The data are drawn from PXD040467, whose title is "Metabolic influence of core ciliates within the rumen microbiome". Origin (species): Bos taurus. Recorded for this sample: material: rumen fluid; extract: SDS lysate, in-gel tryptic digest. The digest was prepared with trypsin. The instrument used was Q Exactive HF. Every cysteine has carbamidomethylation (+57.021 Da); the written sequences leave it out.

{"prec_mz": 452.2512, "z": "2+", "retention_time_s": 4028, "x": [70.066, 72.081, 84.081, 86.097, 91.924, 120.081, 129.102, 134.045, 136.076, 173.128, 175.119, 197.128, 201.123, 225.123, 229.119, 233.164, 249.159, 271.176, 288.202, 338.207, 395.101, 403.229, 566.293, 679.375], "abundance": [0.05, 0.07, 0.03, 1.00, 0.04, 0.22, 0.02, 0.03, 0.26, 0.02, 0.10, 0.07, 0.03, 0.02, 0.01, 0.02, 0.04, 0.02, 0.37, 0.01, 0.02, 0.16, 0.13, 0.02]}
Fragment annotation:
* 175.119 = y1 +R
* 288.202 = y2 +I
* 403.229 = y3 +D
* 566.293 = y4 +Y
* 679.375 = y5 +L
* 225.123 = b2 +(-17.03)-QL
* 338.207 = b3 +L
* 271.176 = y2-NH3
* 197.128 = a2
* 201.123 = internal-DI-CO
* 229.119 = internal-DI
* 86.097 = immonium L/I
* 136.076 = immonium Y
Proposed sequence: (-17.03)-QLLYDIR [low, 50%]; else (-17.03)-QLLYDLR [low, 50%]
The I/L forms fit the peaks equally well.
Measured neutral mass: 902.488 Da